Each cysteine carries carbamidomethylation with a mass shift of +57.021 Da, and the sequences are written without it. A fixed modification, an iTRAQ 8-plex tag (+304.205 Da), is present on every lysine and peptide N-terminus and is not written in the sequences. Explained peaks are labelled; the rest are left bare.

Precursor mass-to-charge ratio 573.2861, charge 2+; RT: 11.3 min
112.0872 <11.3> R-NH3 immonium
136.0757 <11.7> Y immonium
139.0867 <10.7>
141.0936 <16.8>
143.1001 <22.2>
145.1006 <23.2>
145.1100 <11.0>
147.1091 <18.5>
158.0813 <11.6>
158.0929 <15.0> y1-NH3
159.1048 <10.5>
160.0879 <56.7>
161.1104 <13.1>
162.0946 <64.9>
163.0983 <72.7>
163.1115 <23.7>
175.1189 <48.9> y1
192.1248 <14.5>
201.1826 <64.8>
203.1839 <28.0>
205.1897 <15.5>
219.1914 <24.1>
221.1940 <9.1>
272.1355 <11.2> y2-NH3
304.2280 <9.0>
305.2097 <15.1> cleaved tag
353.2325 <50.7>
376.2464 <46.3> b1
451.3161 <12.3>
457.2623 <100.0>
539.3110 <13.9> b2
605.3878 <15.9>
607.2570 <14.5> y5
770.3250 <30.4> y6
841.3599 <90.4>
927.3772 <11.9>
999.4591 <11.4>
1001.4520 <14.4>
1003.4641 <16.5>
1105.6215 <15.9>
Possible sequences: {"AYSCANR": "probable, 90%"}
Elemental formula: C40[13C]7H76N15[15N]O15S
Calculated monoisotopic mass: 1144.5602 Da
Precursor mass error: -2.2 ppm
Bond coverage: 3 of 6
Protein match: Collagen alpha-1(XV) chain (COL15A1, P39059)
Species: Homo sapiens
Measured neutral mass: 1144.558 Da

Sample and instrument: Source species: Homo sapiens. Sample conditions: material: uterosacral ligament connective tissue. The proteins had been digested by trypsin. Recorded on Q Exactive.